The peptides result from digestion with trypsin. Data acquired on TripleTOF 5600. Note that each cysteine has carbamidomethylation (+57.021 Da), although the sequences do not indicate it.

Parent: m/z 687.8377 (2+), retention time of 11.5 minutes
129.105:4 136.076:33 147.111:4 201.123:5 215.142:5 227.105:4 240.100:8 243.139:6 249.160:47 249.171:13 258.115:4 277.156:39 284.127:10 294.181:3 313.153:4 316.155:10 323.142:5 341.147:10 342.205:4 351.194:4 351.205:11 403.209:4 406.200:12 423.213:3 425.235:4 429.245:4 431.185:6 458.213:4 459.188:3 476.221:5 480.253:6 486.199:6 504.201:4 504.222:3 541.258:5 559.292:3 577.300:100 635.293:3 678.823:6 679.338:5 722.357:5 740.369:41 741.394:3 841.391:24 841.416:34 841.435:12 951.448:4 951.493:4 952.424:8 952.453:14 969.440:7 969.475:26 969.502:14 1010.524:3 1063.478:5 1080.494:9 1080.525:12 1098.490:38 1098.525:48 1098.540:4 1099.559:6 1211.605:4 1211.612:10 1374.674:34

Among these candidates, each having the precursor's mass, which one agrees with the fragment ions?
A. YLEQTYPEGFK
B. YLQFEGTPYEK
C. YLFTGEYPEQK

Final answer: A, YLEQTYPEGFK. Count the b and y ions that match: 12 for A, 4 for B and 6 for C.

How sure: 0.99
Ions assigned: y1 147.11, y2 294.18, y3 351.21, y4 480.25, y5 577.30, y6 740.37, y7 841.42, y8 969.48, y9 1098.53, y10 1211.61, b2 277.16, b3 406.20, y5-H2O 559.29, y6-H2O 722.36, y8-H2O 951.45, y8-NH3 952.45, y9-H2O 1080.49, y9-NH3^2+ 541.26, b9-H2O 1063.48, a2 249.16, precursor-H2O^2+ 678.82, precursor 1374.67, int. PE 227.11, int. PEG 284.13, imm Y 136.08